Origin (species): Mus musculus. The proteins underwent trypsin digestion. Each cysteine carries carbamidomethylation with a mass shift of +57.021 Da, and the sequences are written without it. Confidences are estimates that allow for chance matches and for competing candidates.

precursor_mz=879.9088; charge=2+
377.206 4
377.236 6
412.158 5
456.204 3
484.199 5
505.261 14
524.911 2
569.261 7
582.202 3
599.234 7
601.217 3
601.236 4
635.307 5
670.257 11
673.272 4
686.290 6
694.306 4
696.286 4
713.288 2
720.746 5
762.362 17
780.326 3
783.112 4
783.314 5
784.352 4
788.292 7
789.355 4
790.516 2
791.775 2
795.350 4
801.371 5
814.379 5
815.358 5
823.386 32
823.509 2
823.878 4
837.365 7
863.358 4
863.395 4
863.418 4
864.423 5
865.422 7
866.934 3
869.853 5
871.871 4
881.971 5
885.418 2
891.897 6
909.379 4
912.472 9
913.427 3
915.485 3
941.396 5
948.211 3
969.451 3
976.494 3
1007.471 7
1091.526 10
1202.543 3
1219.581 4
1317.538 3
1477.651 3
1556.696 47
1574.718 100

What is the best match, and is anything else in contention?
[Acetyl]-AAPEEQDLTQEQTEK - almost certain

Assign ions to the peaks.
377.21 -> y3; 505.26 -> y4; 599.23 -> PEEQD internal; 762.36 -> y6; 783.31 -> b7; 814.38 -> y14-H2O++; 823.39 -> y14++; 863.42 -> y7; 976.49 -> y8; 1091.53 -> y9; 1202.54 -> y10-NH3; 1219.58 -> y10; 1477.65 -> y12; 1556.70 -> y13-H2O; 1574.72 -> y13

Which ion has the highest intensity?
The peak at m/z 1574.718 belongs to y13, i.e. the last 13 residues (PEEQDLTQEQTEK), charge 1+.